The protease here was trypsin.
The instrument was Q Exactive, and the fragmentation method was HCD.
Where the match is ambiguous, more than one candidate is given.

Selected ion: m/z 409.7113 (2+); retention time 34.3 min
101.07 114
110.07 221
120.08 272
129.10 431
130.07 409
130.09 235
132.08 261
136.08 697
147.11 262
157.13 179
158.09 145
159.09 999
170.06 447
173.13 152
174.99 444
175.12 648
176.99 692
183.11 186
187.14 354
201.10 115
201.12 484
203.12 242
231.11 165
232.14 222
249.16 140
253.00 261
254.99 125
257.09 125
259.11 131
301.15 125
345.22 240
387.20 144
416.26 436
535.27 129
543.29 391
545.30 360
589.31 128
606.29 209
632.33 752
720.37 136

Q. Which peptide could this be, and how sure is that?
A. WSEALGR, probability 99%

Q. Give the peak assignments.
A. 159.09 imm. W | 632.33 y6 | 175.12 y1 | 416.26 y4 | 545.30 y5 | 345.22 y3 | 232.14 y2 | 158.09 y1-NH3